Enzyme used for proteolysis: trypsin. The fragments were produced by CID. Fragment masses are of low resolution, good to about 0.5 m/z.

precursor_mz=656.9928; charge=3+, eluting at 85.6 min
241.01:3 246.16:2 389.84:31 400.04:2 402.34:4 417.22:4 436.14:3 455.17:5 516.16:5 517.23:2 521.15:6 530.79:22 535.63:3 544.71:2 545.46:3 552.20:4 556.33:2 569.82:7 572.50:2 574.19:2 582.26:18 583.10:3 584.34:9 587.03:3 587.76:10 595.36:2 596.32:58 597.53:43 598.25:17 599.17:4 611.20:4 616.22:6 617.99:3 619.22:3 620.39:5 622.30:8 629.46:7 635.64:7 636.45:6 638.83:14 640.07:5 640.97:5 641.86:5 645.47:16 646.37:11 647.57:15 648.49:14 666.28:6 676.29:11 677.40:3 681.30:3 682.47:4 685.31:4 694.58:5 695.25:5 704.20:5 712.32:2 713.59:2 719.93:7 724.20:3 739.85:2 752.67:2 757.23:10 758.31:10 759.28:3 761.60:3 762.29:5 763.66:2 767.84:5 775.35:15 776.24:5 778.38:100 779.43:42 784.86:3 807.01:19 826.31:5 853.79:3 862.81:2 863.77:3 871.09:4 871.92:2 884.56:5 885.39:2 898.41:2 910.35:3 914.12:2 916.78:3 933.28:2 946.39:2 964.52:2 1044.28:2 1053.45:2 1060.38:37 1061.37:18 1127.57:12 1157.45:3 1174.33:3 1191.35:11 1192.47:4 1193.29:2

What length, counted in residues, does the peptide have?
Length: 17 residues.

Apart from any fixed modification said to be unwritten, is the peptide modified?
No.

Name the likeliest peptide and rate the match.
EGNFDLVGNNMPVFFIR
Confidence: 0.99
Could also be: none

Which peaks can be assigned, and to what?
582.26 y4, 681.30 y5, 778.38 y6, 389.84 y6++, 598.25 y10++, 647.57 y11++, 676.29 b6, 775.35 b7, 946.39 b9, 1060.38 b10, 530.79 b10++, 1191.35 b11, 596.32 b11++, 757.23 b7-H2O, 758.31 b7-NH3, 583.10 y4 isotope, 677.40 b6 isotope, 759.28 b7-NH3 isotope, 776.24 b7 isotope, 779.43 y6 isotope, 1061.37 b10 isotope, 1192.47 b11 isotope

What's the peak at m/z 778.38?
m/z: 778.38 | Ion: y6 | Description: the last 6 residues (PVFFIR), charge 1+